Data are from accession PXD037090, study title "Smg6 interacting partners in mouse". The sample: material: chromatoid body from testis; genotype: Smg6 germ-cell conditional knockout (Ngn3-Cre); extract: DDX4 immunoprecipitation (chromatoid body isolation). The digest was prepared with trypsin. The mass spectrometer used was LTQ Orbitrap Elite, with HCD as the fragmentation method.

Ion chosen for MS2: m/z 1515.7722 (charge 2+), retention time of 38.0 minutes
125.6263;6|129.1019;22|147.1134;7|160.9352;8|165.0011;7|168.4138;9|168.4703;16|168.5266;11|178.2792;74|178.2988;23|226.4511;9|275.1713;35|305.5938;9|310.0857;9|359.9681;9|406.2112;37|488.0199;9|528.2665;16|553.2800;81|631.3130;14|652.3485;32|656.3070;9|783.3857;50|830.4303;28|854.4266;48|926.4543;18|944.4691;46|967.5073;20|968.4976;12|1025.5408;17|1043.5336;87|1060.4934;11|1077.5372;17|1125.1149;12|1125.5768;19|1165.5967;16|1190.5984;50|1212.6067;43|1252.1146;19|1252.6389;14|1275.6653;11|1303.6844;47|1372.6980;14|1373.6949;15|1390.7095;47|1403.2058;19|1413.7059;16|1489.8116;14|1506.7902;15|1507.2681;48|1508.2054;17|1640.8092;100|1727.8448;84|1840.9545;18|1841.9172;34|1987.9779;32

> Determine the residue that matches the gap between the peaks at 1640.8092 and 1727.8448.
Gap: 87.0356 | Match: serine (S) | Residue mass: 87.0320

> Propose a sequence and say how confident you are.
ILGEDSSKNVFLSPMSISSALAMVFMGAK
How sure: near certain

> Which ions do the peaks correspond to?
y1 +K	147.1134
y3 +GA	275.1713
y4 +M	406.2112
y5 +F	553.2800
y6 +V	652.3485
y7 +M	783.3857
y8 +A	854.4266
y9 +L	967.5073
y11 +SA	1125.5768
y12 +S	1212.6067
y16	1640.8092
y17 +S	1727.8448
y18 +L	1840.9545
y19 +F	1987.9779
b5	528.2665
b8 +SSK	830.4303
b9 +N	944.4691
b10 +V	1043.5336
b11 +F	1190.5984
b12 +L	1303.6844
b13 +S	1390.7095
y1-H2O	129.1019
b9-H2O	926.4543
b13-H2O	1372.6980
b13-NH3	1373.6949
parent-NH3++	1507.2681

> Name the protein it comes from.
Serpin B6 (Serpinb6, Q60854), residues 18 to 46 (not unique: other genes encoding it, 1).